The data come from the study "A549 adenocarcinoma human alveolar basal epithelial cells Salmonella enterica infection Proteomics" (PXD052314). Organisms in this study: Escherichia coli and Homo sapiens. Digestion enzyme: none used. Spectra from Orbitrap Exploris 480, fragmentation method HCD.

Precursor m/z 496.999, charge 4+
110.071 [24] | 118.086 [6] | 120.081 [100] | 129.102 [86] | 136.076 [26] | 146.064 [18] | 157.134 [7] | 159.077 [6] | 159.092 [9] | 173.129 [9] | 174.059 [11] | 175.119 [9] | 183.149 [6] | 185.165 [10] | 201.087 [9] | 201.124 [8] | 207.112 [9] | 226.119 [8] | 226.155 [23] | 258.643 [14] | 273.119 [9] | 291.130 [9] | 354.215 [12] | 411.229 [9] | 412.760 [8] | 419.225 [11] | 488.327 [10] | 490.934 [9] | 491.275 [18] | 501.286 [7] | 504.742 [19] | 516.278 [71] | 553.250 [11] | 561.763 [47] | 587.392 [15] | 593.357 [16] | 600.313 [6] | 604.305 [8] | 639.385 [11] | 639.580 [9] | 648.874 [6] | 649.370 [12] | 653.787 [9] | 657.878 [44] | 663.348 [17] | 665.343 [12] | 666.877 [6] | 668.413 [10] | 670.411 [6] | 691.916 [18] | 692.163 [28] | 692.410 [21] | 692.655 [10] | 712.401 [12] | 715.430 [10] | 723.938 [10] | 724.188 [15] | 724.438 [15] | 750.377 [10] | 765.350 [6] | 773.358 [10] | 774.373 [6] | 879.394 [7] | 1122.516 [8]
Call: DKNGIHDLDNISFPKQGS
P(correct): 0.90
Elemental formula: C85H133N25O30; Explained intensity: 38%; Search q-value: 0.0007; From protein: Proteasome subunit beta type-2 (PSMB2, P49721); Organism: Homo sapiens; Measured neutral mass: 1983.967 Da; Order taken from the database: D1-H6, D7-D9, Q16-S18
Fragment ions:
110.071 [24] "imm H" | 118.086 [6] "n/a" | 120.081 [100] "imm F" | 129.102 [86] "n/a" | 136.076 [26] "n/a" | 146.064 [18] "n/a" | 157.134 [7] "n/a" | 159.077 [6] "n/a" | 159.092 [9] "n/a" | 173.129 [9] "n/a" | 174.059 [11] "n/a" | 175.119 [9] "n/a" | 183.149 [6] "n/a" | 185.165 [10] "n/a" | 201.087 [9] "n/a" | 201.124 [8] "n/a" | 207.112 [9] "n/a" | 226.119 [8] "b2-H2O" | 226.155 [23] "n/a" | 258.643 [14] "y5++" | 273.119 [9] "y3-H2O" | 291.130 [9] "y3" | 354.215 [12] "int. PKQ" | 411.229 [9] "n/a" | 412.760 [8] "n/a" | 419.225 [11] "y4" | 488.327 [10] "n/a" | 490.934 [9] "n/a" | 491.275 [18] "n/a" | 501.286 [7] "int. FPKQ" | 504.742 [19] "b9++" | 516.278 [71] "y5" | 553.250 [11] "b10-NH3++" | 561.763 [47] "b10++" | 587.392 [15] "n/a" | 593.357 [16] "n/a" | 600.313 [6] "n/a" | 604.305 [8] "n/a" | 639.385 [11] "n/a" | 639.580 [9] "n/a" | 648.874 [6] "n/a" | 649.370 [12] "n/a" | 653.787 [9] "n/a" | 657.878 [44] "n/a" | 663.348 [17] "y6" | 665.343 [12] "b6" | 666.877 [6] "n/a" | 668.413 [10] "n/a" | 670.411 [6] "n/a" | 691.916 [18] "n/a" | 692.163 [28] "n/a" | 692.410 [21] "n/a" | 692.655 [10] "n/a" | 712.401 [12] "n/a" | 715.430 [10] "n/a" | 723.938 [10] "n/a" | 724.188 [15] "n/a" | 724.438 [15] "n/a" | 750.377 [10] "y7" | 765.350 [6] "n/a" | 773.358 [10] "n/a" | 774.373 [6] "n/a" | 879.394 [7] "n/a" | 1122.516 [8] "b10"